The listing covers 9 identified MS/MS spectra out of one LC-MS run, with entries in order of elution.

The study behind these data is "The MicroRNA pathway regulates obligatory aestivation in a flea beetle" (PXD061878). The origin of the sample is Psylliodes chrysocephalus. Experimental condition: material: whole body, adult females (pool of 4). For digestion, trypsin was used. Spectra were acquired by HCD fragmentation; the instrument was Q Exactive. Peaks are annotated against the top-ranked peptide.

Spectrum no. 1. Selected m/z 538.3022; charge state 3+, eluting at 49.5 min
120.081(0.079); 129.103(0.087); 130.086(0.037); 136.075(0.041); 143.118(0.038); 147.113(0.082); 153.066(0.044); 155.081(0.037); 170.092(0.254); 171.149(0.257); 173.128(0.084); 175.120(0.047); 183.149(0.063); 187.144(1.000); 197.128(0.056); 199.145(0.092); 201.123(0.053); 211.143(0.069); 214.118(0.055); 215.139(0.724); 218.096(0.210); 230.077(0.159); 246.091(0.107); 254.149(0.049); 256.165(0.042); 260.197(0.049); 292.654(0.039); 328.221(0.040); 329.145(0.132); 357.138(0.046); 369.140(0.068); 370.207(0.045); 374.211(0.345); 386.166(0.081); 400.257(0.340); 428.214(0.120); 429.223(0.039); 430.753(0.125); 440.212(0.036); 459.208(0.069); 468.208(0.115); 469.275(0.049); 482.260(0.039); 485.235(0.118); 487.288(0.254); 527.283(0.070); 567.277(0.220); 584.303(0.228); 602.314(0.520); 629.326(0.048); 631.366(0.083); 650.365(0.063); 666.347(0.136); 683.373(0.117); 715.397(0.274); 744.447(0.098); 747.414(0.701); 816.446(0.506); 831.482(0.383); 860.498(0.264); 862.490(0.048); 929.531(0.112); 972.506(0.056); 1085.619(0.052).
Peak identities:
147.113 y1 +K
400.257 y4 +PGV
487.288 y5 +S
602.314 y6 +D
715.397 y7 +I
816.446 y8 +T
929.531 y9 +I
1085.619 y11 +GV
199.145 b2 +VV
428.214 b4 +DN
527.283 b5 +V
584.303 b6 +G
683.373 b7 +V
129.103 y1-H2O
130.086 y1-NH3
469.275 y5-H2O
292.654 y6-H2O²⁺
567.277 b6-NH3
666.347 b7-NH3
171.149 a2
254.149 internal PGV
256.165 internal VGV
328.221 internal ITI
329.145 internal VDN
357.138 internal DSPG
370.207 internal NVGV
386.166 internal DNVG
Rank 1: VVDNVGVITIDSPGVK selected as M+1 [high]
Mods: none

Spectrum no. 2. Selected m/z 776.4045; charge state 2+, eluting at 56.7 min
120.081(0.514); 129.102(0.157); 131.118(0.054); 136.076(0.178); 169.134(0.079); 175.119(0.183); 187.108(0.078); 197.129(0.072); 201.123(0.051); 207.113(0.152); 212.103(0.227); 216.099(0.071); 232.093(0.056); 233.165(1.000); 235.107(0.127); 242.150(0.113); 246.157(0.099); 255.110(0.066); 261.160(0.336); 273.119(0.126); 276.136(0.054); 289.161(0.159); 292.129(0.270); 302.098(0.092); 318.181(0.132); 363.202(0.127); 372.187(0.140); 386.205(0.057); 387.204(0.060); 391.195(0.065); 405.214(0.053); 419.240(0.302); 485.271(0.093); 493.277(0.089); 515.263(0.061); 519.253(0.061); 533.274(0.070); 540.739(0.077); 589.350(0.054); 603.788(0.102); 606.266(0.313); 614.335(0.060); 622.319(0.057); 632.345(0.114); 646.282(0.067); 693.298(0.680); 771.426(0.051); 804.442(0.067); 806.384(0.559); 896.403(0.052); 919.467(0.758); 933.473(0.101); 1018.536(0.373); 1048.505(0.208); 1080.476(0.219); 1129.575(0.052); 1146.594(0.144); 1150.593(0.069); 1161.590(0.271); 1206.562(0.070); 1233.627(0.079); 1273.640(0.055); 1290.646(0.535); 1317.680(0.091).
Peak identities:
175.119 y1 +R
289.161 y2 +N
606.266 y5 +GME
693.298 y6 +S
806.384 y7 +L
919.467 y8 +L
1018.536 y9 +V
1146.594 y10 +Q
1233.627 y11 +S
1290.646 y12 +G
261.160 b2 +FI
318.181 b3 +G
405.214 b4 +S
533.274 b5 +Q
632.345 b6 +V
1129.575 y10-NH3
387.204 b4-H2O
515.263 b5-H2O
614.335 b6-H2O
233.165 a2
201.123 internal LS
216.099 internal SQ
255.110 internal GSQ-H2O
273.119 internal GSQ
372.187 internal GSQV
386.205 internal IGSQ
120.081 imm(F)
Rank 1: FIGSQVLLSGMENR selected as M+1 [high]
Mods: none

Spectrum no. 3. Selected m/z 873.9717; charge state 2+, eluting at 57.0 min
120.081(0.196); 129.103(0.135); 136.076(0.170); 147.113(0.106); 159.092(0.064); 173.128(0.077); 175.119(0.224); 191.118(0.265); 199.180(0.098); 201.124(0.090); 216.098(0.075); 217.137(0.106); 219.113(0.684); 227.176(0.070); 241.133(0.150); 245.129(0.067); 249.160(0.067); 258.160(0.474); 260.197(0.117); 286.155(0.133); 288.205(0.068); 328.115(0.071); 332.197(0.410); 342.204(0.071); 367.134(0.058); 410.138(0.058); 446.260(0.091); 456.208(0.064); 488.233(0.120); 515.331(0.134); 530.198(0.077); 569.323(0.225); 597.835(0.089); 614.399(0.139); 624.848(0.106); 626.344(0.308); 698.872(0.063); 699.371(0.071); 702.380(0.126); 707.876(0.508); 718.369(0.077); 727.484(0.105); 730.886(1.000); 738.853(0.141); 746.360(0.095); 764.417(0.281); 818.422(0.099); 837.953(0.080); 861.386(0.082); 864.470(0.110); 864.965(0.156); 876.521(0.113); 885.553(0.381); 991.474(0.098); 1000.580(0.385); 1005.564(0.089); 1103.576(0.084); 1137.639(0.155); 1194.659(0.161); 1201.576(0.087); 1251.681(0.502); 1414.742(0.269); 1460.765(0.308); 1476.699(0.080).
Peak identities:
175.119 y1 +R
288.205 y2 +L
515.331 y4 +NL
614.399 y5 +V
727.484 y6 +I
885.553 y8 +GT
1000.580 y9 +D
1137.639 y10 +H
569.323 y10²⁺
1194.659 y11 +G
597.835 y11²⁺
1251.681 y12 +G
626.344 y12²⁺
1414.742 y13 +Y
707.876 y13²⁺
764.417 y14²⁺ +L
837.953 y15²⁺ +F
219.113 b2 +AF
332.197 b3 +L
746.360 b7
861.386 b8 +D
698.872 y13-H2O²⁺
191.118 a2
718.369 a7
864.470 precursor-H2O²⁺
864.965 precursor-NH3²⁺
199.180 internal LL-CO
227.176 internal LL
367.134 internal GGHD
120.081 imm(F)
136.076 imm(Y)
699.371 y13-H2O²⁺ iso1
Rank 1: AFLYGGHDGTIVNLLR selected as M+1 [high]
Mods: none

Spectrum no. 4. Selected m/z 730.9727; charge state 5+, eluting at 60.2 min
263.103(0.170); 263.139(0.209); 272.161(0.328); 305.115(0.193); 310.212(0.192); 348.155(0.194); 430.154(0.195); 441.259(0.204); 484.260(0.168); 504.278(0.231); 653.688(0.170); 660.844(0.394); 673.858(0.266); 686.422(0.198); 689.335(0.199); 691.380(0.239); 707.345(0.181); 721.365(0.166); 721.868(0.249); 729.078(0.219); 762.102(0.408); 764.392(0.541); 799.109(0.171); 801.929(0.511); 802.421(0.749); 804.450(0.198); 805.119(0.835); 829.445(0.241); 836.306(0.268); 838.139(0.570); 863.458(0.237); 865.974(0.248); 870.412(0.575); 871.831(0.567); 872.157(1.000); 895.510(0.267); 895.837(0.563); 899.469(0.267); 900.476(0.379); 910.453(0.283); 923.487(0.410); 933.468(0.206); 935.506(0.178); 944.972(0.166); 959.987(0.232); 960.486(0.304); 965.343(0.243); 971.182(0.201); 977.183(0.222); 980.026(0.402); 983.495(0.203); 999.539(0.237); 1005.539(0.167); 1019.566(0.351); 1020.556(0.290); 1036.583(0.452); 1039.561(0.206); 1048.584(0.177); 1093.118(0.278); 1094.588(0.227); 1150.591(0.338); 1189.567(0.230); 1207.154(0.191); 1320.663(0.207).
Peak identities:
1094.588 y10
1320.663 y12 +PE
660.844 y12²⁺
801.929 y15²⁺ +PGK
865.974 y16²⁺ +K
923.487 y17²⁺ +D
980.026 y18²⁺ +L
653.688 y18³⁺
1036.583 y19²⁺ +I
691.380 y19³⁺
1093.118 y20²⁺ +I
729.078 y20³⁺
762.102 y21³⁺ +V
1207.154 y22²⁺ +E
805.119 y22³⁺
838.139 y23³⁺ +V
871.831 y24³⁺ +T
895.510 y25³⁺ +A
430.154 b4
836.306 b8
965.343 b9 +E
1019.566 y9-H2O
1020.556 y9-NH3
263.103 internal FD
272.161 internal ATV
895.837 y25³⁺ iso1
Rank 1: AENDSGFDEATVEVIILDKPGKPEGPLDVTEVHK selected as M+2 [fairly high]
Mods: none

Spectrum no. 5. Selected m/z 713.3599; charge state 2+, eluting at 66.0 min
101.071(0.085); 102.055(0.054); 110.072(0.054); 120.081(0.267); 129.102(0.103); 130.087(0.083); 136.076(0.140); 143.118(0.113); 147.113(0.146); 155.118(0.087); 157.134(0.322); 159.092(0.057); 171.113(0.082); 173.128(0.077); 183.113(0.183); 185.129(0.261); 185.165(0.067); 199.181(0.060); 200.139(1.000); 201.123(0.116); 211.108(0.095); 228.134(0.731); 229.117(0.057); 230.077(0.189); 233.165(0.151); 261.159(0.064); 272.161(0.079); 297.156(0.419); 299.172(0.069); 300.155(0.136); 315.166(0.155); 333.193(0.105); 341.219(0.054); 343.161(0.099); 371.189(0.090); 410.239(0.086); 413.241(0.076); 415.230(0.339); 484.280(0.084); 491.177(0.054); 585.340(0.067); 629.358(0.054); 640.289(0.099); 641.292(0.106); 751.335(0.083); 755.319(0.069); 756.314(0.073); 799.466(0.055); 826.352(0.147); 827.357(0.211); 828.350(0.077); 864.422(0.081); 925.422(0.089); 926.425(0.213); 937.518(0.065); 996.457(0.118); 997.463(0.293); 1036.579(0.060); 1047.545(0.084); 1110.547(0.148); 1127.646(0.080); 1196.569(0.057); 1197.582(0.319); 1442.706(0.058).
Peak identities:
147.113 y1 +K
333.193 y2 +W
640.289 y4 +C[+57.0215]F
755.319 y5 +D
826.352 y6 +A
925.422 y7 +V
996.457 y8 +A
1196.569 y10 +SL
228.134 b2 +NL
315.166 b3 +S
129.102 y1-H2O
130.087 y1-NH3
211.108 b2-NH3
297.156 b3-H2O
410.239 b4-H2O
200.139 a2
143.118 internal AV-CO
157.134 internal LA-CO
171.113 internal AV
173.128 internal LS-CO
183.113 internal LS-H2O
185.129 internal LA
201.123 internal LS
272.161 internal SLA
120.081 imm(F)
159.092 imm(W)
641.292 y4 iso1
827.357 y6 iso1
926.425 y7 iso1
997.463 y8 iso1
1197.582 y10 iso1
Rank 1: NLSLAVADC[+57.0215]FWK selected as M+2 [high]
Mods: carbamidomethylation on C9

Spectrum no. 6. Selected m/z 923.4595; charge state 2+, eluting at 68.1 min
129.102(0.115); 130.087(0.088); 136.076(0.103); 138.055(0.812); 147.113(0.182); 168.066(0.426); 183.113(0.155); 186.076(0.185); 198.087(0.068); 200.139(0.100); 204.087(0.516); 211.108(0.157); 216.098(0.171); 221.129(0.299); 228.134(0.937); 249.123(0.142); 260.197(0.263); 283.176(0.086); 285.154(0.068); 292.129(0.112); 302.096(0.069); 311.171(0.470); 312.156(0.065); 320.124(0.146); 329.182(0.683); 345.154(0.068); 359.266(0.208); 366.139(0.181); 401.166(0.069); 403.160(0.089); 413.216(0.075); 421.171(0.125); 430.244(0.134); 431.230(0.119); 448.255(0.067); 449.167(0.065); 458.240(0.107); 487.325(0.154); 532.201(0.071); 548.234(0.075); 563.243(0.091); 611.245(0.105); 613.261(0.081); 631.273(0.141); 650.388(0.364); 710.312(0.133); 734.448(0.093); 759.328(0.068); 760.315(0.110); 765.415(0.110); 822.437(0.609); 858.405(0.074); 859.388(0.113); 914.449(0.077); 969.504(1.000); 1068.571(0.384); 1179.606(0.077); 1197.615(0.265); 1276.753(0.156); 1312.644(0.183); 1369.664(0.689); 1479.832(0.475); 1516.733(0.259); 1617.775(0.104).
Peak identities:
147.113 y1 +K
260.197 y2 +L
359.266 y3 +V
487.325 y4 +Q
650.388 y5 +Y
765.415 y6 +D
822.437 y7 +G
969.504 y8 +F
1068.571 y9 +V
1197.615 y10 +E
1312.644 y11 +D
1369.664 y12 +G
1516.733 y13 +F
1617.775 y14 +T
228.134 b2 +LN
329.182 b3 +T
129.102 y1-H2O
130.087 y1-NH3
1179.606 y10-H2O
211.108 b2-NH3
311.171 b3-H2O
312.156 b3-NH3
458.240 b4-H2O
631.273 b6-NH3
759.328 b7-H2O
760.315 b7-NH3
858.405 b8-H2O
859.388 b8-NH3
200.139 a2
914.449 precursor-NH3²⁺
198.087 internal NT-H2O
216.098 internal NT
221.129 internal TF-CO
249.123 internal TF
292.129 internal YQ
302.096 internal GDE
320.124 internal FGD
401.166 internal GDEV
421.171 internal TFGD
449.167 internal FGDE
136.076 imm(Y)
Rank 1: LNTFGDEVFGDYQVLK selected as M+1 [high]
Mods: none

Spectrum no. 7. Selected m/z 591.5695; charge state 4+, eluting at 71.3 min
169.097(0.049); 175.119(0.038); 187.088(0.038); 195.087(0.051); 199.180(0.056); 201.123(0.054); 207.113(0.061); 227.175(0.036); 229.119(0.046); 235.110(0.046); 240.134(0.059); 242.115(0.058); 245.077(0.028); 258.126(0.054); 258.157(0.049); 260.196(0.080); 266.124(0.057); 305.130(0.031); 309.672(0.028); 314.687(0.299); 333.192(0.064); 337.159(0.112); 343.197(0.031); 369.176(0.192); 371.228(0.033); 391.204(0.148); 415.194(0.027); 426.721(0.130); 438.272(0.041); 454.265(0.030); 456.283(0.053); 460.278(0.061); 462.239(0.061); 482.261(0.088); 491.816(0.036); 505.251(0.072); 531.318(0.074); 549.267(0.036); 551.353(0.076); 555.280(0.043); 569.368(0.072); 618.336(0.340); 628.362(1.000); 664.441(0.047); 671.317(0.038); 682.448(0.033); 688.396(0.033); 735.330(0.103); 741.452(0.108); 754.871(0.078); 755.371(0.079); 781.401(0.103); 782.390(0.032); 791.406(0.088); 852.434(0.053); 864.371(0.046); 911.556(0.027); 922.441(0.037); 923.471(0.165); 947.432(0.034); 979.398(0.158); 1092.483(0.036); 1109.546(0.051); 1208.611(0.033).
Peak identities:
260.196 y2 +LK
460.278 y4 +AE
531.318 y5 +A
628.362 y6 +P
314.687 y6²⁺
741.452 y7 +I
371.228 y7²⁺
911.556 y9 +GL
456.283 y9²⁺
195.087 b2 +GH
266.124 b3 +A
337.159 b4 +A
505.251 b6 +PA
618.336 b7 +L
309.672 b7²⁺
781.401 b8 +Y
391.204 b8²⁺
852.434 b9 +A
426.721 b9²⁺
923.471 b10 +A
462.239 b10²⁺
1109.546 b11 +W
555.280 b11²⁺
1208.611 b12 +V
754.871 b15²⁺ +ENG
169.097 internal AP
199.180 internal LI-CO
201.123 internal VE-CO
207.113 internal YA-CO
227.175 internal LI
229.119 internal VE
235.110 internal YA
240.134 internal AAP
369.176 internal PAAE
482.261 internal PAAEL
755.371 b15²⁺ iso1
Rank 1: GHAAPALYAAWVENGLIPAAELK selected as M+1 [fairly high]
Mods: none

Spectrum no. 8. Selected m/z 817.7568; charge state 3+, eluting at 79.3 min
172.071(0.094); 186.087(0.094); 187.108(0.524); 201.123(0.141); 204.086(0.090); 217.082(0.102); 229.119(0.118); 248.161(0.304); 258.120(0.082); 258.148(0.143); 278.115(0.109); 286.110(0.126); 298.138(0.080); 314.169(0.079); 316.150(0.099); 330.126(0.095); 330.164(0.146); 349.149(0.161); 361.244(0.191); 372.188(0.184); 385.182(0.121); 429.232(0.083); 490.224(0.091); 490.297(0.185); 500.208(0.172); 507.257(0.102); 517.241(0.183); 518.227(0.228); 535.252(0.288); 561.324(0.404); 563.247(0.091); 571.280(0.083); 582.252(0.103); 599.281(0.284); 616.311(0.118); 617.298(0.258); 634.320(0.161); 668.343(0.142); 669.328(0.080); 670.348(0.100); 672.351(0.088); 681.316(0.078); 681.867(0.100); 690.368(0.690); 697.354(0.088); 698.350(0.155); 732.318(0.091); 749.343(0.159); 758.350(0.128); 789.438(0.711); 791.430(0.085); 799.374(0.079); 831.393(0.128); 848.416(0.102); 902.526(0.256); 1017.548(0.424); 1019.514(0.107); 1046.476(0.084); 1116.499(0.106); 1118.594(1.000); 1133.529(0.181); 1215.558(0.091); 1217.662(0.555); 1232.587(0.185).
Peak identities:
248.161 y2 +TK
361.244 y3 +I
561.324 y5 +AE
690.368 y6 +E
789.438 y7 +V
902.526 y8 +L
1017.548 y9 +D
1118.594 y10 +T
1217.662 y11 +V
187.108 b2 +SV
258.148 b3 +A
372.188 b4 +N
535.252 b5 +Y
634.320 b6 +V
749.343 b7 +D
848.416 b8 +V
1133.529 b11 +NGN
1232.587 b12 +V
672.351 y6-H2O
517.241 b5-H2O
518.227 b5-NH3
616.311 b6-H2O
617.298 b6-NH3
732.318 b7-NH3
831.393 b8-NH3
1116.499 b11-NH3
1215.558 b12-NH3
507.257 a5
172.071 internal NG
186.087 internal AN
201.123 internal VT
217.082 internal TD
229.119 internal DL
278.115 internal NY
298.138 internal VTD-H2O
314.169 internal VDV
316.150 internal VTD
330.164 internal TDL
349.149 internal ANY
385.182 internal VNGN
429.232 internal VTDL
Rank 1: SVANYVDVNGNVVTDLVEAEITK selected as M+2 [high]
Mods: none

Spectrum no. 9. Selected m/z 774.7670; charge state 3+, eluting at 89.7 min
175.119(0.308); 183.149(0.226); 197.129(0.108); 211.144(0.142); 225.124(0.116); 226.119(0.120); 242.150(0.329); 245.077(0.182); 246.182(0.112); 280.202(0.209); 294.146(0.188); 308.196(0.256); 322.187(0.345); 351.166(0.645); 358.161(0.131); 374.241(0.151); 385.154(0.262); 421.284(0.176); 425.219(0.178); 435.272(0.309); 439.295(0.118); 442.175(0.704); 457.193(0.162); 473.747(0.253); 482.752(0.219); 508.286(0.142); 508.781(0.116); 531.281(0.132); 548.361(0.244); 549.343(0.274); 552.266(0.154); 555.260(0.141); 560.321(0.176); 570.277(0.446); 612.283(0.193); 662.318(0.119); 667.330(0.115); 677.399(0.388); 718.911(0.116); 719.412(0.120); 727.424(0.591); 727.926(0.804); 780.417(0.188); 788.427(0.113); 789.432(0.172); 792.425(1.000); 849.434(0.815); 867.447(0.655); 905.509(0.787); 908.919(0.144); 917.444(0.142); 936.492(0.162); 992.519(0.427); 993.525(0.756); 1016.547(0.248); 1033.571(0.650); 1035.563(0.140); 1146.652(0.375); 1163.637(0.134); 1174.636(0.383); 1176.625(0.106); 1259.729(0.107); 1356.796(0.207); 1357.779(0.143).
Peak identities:
175.119 y1 +R
322.187 y2 +F
435.272 y3 +L
548.361 y4 +I
677.399 y5 +E
792.425 y6 +D
905.509 y7 +L
1033.571 y8 +Q
1146.652 y9 +L
1259.729 y10 +I
1356.796 y11 +P
727.424 y12²⁺ +P
211.144 b2 +LP
570.277 b5 +ETE
667.330 b6 +P
780.417 b7 +L
867.447 b8 +S
1174.636 b11 +PPI
1016.547 y8-NH3
508.286 y8-H2O²⁺
718.911 y12-NH3²⁺
552.266 b5-H2O
849.434 b8-H2O
183.149 a2
242.150 internal LQ
245.077 internal DE
308.196 internal PPI
358.161 internal LDE
374.241 internal ILF
421.284 internal PPIL
457.193 internal PETE
549.343 internal PPILQ
719.412 y12-NH3²⁺ iso1
727.926 y12²⁺ iso1
Rank 1: LPETEPLSPPILQLDEILFR selected as M+2 [high]
Mods: none